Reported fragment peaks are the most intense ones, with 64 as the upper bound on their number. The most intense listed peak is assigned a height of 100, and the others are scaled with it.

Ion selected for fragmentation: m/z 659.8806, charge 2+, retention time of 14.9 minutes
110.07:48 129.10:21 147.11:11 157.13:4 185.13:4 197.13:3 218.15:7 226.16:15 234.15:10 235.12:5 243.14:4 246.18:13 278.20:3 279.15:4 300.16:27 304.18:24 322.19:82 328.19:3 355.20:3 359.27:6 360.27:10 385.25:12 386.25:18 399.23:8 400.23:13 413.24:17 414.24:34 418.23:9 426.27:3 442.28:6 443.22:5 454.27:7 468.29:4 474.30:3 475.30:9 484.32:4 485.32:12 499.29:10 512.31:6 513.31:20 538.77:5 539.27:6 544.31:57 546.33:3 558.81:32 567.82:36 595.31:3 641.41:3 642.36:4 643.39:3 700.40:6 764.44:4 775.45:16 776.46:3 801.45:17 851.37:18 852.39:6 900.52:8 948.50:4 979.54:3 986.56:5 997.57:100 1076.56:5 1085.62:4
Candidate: AIHPVTGVPGGVSK
Posterior probability: 99%
Mods: none
Chemical formula: C59H99N17O17
Monoisotopic mass: 1317.7405 Da
Matched intensity: 60%
Bonds covered: 9 of 13
Source protein: F420-non-reducing hydrogenase subunit alpha (vhuA, Q6LWL5)
Species: Methanococcus maripaludis
Measured neutral mass: 1317.747 Da
Order not shown by the fragments: A1-I2, G7-V8, P9-G11
Matched peaks:
997.57: y11+
322.19: b3+
544.31: y6+
110.07: Imm-H
567.82: y12++
558.81: y12-H2O++
304.18: b3-H2O+
129.10: y1-H2O+
801.45: y9+
775.45: b8+
147.11: y1+
499.29: y11++
234.15: y2+
900.52: y10+
454.27: internal PVTGV
700.40: y8+
235.12: internal HP
986.56: b11+
157.13: a2+
1085.62: b12+
185.13: b2+
355.20: internal PVTG
197.13: internal PV

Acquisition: Species listed for the study: Nitratidesulfovibrio vulgaris str. Hildenborough and Methanococcus maripaludis S2. The sample: material: whole cells; medium: CCMA medium, anaerobic, 37 °C; time: stationary phase. Digestion protease: trypsin. The spectra come from Orbitrap Exploris 480, and fragmentation was by HCD.